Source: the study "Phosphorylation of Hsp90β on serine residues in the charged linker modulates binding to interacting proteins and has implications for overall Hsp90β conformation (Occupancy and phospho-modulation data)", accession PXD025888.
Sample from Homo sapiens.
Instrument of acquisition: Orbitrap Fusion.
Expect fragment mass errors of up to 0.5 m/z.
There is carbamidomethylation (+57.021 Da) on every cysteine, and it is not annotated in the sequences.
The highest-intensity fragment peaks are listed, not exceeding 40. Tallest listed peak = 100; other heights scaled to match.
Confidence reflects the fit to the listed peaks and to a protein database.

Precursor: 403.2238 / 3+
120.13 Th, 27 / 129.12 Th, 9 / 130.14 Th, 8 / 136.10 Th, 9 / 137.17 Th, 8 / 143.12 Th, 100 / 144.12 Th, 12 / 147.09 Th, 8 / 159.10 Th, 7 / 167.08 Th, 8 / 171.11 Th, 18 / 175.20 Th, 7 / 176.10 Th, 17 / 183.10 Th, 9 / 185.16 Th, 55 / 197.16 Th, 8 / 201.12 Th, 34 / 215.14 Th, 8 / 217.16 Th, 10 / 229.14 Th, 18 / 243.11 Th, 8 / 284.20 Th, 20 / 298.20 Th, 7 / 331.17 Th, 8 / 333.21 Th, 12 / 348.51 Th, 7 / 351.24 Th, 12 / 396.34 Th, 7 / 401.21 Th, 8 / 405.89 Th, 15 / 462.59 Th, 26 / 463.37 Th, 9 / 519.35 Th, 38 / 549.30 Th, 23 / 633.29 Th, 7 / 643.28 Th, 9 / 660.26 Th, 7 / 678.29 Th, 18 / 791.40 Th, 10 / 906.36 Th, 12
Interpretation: AVLDLESER[Label:13C(6)15N(4)]R[Label:13C(6)15N(4)] [98%]
Modified residues: a heavy SILAC label on R9 and a heavy SILAC label on R10; Mass error: +2.0 ppm; Precursor neutral mass: 1206.650 Da
Explained peaks: 143.12 a2, 167.08 y1-H2O, 171.11 b2, 176.10 y2 2+, 185.16 y1, 284.20 b3, 333.21 y2-H2O, 348.51 y5 2+, 351.24 y2, 396.34 y6-H2O 2+, 462.59 y7 2+, 519.35 y8 2+, 549.30 y4-H2O, 791.40 y6-H2O